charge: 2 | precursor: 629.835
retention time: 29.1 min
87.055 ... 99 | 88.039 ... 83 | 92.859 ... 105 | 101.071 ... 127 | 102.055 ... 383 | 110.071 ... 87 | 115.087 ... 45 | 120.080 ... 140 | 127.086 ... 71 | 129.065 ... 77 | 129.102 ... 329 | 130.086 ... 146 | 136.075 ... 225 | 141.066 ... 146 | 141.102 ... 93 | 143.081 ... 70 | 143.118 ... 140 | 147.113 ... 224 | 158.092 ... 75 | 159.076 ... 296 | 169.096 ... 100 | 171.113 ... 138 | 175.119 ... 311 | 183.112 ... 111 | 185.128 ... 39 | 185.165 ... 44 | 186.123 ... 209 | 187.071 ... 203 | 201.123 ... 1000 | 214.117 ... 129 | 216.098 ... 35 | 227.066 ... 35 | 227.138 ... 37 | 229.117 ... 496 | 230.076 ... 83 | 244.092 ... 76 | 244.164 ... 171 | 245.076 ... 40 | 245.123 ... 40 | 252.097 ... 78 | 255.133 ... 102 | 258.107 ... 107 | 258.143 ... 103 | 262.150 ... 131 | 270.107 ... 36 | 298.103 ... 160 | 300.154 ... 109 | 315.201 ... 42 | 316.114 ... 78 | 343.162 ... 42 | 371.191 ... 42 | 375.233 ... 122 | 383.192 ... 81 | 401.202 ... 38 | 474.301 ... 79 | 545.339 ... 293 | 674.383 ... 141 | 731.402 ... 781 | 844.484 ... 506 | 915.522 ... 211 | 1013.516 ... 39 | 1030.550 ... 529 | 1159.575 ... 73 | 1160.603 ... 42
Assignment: VEN(+0.98)ALGEAVISR
Est. probability: 0.99
Chemical formula: C53H91N15O20; Bond coverage: 10 of 11; Neutral mass: 1257.655 Da; Residues the ladder does not order: V1-E2
Assignments: 175.119 -> y1, 262.150 -> y2, 375.233 -> y3, 474.301 -> y4, 545.339 -> y5, 674.383 -> y6, 731.402 -> y7, 844.484 -> y8, 915.522 -> y9, 1030.550 -> y10, 229.117 -> b2, 158.092 -> y1-NH3, 245.123 -> y2-NH3, 1013.516 -> y10-NH3, 201.123 -> a2, 143.118 -> int. LG-CO, 159.076 -> int. N(+0.98)A-CO, 171.113 -> int. LG, 185.128 -> int. AL, 187.071 -> int. N(+0.98)A, 227.066 -> int. EN(+0.98)-H2O, 245.076 -> int. EN(+0.98), 258.107 -> int. GEA, 298.103 -> int. EN(+0.98)A-H2O, 300.154 -> int. N(+0.98)AL, 316.114 -> int. EN(+0.98)A, 371.191 -> int. ALGE, 102.055 -> imm. E

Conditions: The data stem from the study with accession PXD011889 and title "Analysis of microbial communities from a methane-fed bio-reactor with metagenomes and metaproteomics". Microbial communities from a methane-fed bioreactor using selenate as the electron acceptor were studied to link community members to methane oxidation and selenate reduction. Metagenomes from biological replicates served as the protein database for metaproteomic detection of expressed proteins. Conditions of this sample: organism: bioreactor microbial community (Methylocystis, Pseudoxanthomonas, Meiothermus); treatment: methane with selenate as electron acceptor. Proteins were proteolysed with trypsin. The fragmentation method was HCD, and the measurements were made on Q Exactive Plus.